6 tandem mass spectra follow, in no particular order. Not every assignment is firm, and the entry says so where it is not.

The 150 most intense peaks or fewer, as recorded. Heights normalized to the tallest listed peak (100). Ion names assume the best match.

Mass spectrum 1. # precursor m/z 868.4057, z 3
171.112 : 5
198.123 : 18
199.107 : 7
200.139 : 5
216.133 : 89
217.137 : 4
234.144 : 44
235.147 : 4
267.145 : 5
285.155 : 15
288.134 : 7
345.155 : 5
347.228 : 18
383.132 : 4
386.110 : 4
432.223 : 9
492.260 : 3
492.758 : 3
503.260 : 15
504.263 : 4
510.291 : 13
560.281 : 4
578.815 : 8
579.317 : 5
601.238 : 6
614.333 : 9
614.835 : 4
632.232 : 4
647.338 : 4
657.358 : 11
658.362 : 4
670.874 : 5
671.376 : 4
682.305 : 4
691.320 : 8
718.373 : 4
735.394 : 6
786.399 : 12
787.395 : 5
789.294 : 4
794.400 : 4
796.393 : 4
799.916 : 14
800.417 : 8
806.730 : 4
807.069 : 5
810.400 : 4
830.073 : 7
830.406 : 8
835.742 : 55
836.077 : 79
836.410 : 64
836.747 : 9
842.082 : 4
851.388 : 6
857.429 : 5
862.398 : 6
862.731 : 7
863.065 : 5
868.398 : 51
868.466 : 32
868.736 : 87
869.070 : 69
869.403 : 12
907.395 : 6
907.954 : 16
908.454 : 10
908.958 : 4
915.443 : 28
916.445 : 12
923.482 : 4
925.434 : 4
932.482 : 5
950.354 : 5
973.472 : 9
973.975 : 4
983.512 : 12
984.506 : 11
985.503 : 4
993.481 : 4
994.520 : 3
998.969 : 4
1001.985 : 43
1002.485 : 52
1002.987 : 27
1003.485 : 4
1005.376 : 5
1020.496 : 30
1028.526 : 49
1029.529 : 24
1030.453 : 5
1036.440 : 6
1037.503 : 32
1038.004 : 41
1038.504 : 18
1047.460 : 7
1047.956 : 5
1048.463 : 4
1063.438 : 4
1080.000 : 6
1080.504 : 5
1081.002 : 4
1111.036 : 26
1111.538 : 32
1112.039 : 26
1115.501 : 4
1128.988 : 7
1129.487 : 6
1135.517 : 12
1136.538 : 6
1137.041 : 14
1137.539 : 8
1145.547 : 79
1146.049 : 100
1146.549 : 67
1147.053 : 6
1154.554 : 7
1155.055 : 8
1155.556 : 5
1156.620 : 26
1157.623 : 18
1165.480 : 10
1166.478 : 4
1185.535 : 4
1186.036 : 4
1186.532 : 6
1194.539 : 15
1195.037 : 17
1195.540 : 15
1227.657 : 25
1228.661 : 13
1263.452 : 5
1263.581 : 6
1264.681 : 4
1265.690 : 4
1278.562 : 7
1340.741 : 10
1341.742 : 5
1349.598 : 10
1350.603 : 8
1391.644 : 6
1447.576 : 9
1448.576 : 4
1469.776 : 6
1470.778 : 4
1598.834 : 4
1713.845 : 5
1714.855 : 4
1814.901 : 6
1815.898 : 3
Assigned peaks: 198.123 = b2-H2O, 199.107 = b2-NH3, 200.139 = AK internal, 216.133 = b2, 217.137 = b2 13C, 234.144 = y2, 235.147 = y2 13C, 285.155 = b3-H3PO4, 347.228 = y3, 383.132 = b3, 386.110 = S[Phospho]FA internal, 432.223 = b4-H3PO4, 503.260 = b5-H3PO4, 504.263 = b5-H3PO4 13C, 510.291 = y4, 560.281 = b6-H3PO4, 578.815 = y9++, 579.317 = y9++ 13C, 601.238 = b5, 614.333 = y10++, 614.835 = y10++ 13C, 632.232 = b11++, 657.358 = y5, 658.362 = y5 13C, 670.874 = y11++, 671.376 = y11++ 13C, 691.320 = b7-H3PO4, 735.394 = y12++, 786.399 = y6, 787.395 = y6 13C, 789.294 = b7, 799.916 = y13++, 800.417 = y13++ 13C, 835.742 = prec-H3PO4+++, 836.077 = prec-H3PO4+++ 13C, 836.410 = prec-H3PO4+++ 13C2, 836.747 = prec-H3PO4+++ 13C3, 857.429 = y14++, 862.398 = prec-H2O+++, 862.731 = prec-H2O+++ 13C, 863.065 = prec-H2O+++ 13C2, 868.398 = prec+++, 868.736 = prec+++ 13C, 869.070 = prec+++ 13C2, 869.403 = prec+++ 13C3, 907.395 = b9-H3PO4, 907.954 = y15++, 908.454 = y15++ 13C, 908.958 = y15++ 13C2, 915.443 = y7, 916.445 = y7 13C, 973.472 = y16++, 973.975 = y16++ 13C, 1001.985 = y17++, 1002.485 = y17++ 13C, 1002.987 = y17++ 13C2, 1003.485 = y17++ 13C3, 1005.376 = b9, 1028.526 = y8, 1029.529 = y8 13C, 1036.440 = b10-H3PO4, 1037.503 = y18++, 1038.004 = y18++ 13C, 1038.504 = y18++ 13C2, 1047.460 = b18++, 1047.956 = b18++ 13C, 1048.463 = b18++ 13C2, 1080.000 = b19-H3PO4++, 1080.504 = b19-H3PO4++ 13C, 1081.002 = b19-H3PO4++ 13C2, 1111.036 = y19++, 1111.538 = y19++ 13C, 1112.039 = y19++ 13C2, 1128.988 = b19++, 1129.487 = b19++ 13C, 1136.538 = b20-H3PO4++, 1137.041 = b20-H3PO4++ 13C, 1137.539 = b20-H3PO4++ 13C2, 1145.547 = y20-H3PO4++, 1146.049 = y20-H3PO4++ 13C, 1146.549 = y20-H3PO4++ 13C2, 1147.053 = y20-H3PO4++ 13C3, 1156.620 = y9, 1157.623 = y9 13C, 1165.480 = b11-H3PO4, 1166.478 = b11-H3PO4 13C, 1185.535 = b20++, 1186.036 = b20++ 13C, 1186.532 = b20++ 13C2, 1194.539 = y20++, 1195.037 = y20++ 13C, 1195.540 = y20++ 13C2, 1227.657 = y10, 1228.661 = y10 13C, 1263.452 = b11, 1278.562 = b12-H3PO4, 1340.741 = y11, 1341.742 = y11 13C, 1349.598 = b13-H3PO4, 1350.603 = b13-H3PO4 13C, 1447.576 = b13, 1448.576 = b13 13C, 1469.776 = y12, 1470.778 = y12 13C, 1598.834 = y13, 1713.845 = y14, 1714.855 = y14 13C, 1814.901 = y15, 1815.898 = y15 13C
Putative peptide: SKS[Phospho]FAGMTDEELAKLEEFYISK
Conf.: very high

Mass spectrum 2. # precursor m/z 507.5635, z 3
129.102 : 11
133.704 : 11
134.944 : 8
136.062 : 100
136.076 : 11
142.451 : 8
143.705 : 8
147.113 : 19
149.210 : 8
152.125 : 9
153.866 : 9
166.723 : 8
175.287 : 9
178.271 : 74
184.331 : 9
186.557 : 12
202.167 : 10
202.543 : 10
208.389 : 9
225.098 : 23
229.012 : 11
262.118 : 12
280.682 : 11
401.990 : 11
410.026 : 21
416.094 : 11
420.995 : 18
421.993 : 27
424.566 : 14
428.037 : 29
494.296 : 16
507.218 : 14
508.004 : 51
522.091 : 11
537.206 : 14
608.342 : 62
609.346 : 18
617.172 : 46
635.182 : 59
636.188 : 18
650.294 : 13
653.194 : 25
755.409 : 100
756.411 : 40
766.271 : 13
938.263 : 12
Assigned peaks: 129.102 = y1-H2O, 147.113 = y1, 225.098 = b2, 494.296 = y4, 608.342 = y5, 609.346 = y5 13C, 635.182 = b6-H2O, 636.188 = b6-H2O 13C, 653.194 = b6, 755.409 = y6, 756.411 = y6 13C, 766.271 = b7
Putative peptide: SHS[Phospho]SSSIFNSFLK
Conf.: low
Could also be: SHSS[Phospho]SSIFNSFLK (low); SHSSS[Phospho]SIFNSFLK (very low)
Same sequence; the site is what is uncertain.

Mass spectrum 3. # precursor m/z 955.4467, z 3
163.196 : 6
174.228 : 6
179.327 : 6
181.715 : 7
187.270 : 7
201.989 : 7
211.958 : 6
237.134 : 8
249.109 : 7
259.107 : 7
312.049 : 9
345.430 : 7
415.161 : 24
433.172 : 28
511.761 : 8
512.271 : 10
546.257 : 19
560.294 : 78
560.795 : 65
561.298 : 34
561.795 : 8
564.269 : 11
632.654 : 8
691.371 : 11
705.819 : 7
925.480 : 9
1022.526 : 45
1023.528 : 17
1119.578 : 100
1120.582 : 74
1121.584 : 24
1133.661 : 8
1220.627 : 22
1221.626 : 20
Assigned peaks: none
Putative peptide: unidentified

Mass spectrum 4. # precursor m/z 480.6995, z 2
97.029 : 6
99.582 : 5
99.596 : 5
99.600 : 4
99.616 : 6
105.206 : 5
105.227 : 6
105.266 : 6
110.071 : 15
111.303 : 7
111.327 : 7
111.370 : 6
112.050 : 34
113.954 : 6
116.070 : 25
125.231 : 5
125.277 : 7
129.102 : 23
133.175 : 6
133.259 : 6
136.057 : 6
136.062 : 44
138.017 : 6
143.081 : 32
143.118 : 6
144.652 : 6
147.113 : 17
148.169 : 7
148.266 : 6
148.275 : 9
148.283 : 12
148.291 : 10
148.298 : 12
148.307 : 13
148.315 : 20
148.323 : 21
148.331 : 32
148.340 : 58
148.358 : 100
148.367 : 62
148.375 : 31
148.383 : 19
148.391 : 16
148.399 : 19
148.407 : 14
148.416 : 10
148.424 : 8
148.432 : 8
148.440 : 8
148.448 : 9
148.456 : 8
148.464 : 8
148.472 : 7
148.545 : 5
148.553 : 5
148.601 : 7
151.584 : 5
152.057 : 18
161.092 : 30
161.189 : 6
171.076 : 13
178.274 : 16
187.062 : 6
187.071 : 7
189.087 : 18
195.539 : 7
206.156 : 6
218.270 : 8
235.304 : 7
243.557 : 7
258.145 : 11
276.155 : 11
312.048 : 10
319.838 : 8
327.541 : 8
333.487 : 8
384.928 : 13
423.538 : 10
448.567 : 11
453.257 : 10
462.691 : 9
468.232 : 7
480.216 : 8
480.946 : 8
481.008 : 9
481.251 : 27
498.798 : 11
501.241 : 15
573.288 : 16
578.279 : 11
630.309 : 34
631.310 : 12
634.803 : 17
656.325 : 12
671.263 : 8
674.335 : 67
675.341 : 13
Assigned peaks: none
Putative peptide: no confident match

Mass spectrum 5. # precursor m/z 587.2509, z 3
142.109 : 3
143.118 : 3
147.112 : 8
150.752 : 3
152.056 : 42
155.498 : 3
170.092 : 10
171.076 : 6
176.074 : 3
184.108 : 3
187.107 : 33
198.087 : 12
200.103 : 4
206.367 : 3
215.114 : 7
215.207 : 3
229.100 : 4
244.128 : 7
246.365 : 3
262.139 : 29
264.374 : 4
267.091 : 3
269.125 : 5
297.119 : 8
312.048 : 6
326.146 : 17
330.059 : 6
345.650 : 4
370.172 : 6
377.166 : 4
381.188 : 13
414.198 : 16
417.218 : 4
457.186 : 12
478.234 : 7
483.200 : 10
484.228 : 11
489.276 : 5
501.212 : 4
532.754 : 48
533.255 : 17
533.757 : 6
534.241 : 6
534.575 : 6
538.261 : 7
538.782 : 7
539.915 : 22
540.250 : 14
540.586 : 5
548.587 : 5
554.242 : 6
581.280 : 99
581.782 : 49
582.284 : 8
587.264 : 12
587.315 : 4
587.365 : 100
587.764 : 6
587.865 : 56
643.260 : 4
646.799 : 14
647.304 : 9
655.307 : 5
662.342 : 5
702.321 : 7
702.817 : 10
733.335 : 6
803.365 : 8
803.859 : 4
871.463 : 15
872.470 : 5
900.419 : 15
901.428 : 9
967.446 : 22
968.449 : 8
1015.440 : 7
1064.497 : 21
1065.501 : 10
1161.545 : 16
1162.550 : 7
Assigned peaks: 147.112 = y1, 171.076 = b2-H3PO4, 200.103 = AQ internal, 229.100 = MP internal, 244.128 = y2-H2O, 262.139 = y2, 370.172 = b4-H3PO4, 377.166 = y3, 484.228 = y8++, 501.212 = b5-H3PO4, 532.754 = y9++, 533.255 = y9++ 13C, 533.757 = y9++ 13C2, 581.280 = y10++, 581.782 = y10++ 13C, 582.284 = y10++ 13C2, 646.799 = y11++, 647.304 = y11++ 13C, 702.321 = y12-NH3++, 702.817 = y12-NH3++ 13C, 733.335 = y6, 967.446 = y8, 968.449 = y8 13C, 1064.497 = y9, 1065.501 = y9 13C, 1161.545 = y10, 1162.550 = y10 13C
Putative peptide: TS[Phospho]AQMPPPHENIDDK
Conf.: moderate
Could also be: T[Phospho]SAQMPPPHENIDDK (very low)
Same sequence; the site is what is uncertain.

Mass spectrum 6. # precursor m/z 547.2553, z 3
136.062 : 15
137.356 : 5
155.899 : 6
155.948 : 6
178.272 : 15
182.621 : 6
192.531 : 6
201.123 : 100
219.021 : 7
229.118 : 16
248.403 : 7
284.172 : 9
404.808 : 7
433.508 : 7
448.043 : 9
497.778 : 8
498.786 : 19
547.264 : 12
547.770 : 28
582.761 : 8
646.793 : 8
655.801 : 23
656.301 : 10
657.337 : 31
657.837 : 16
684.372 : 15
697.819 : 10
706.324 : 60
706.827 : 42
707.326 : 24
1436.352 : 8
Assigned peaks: none
Putative peptide: none found

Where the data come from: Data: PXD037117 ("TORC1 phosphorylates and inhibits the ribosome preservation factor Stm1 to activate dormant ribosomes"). The study's record names Saccharomyces cerevisiae and Homo sapiens. The study asks how TORC1 controls dormant ribosomes held by the preservation factor Stm1 under rapamycin or nitrogen starvation, and whether TORC1 phosphorylates Stm1 on re-feeding; the mammalian ortholog SERBP1 is also studied. The experiment used Orbitrap Fusion Lumos as its mass spectrometer.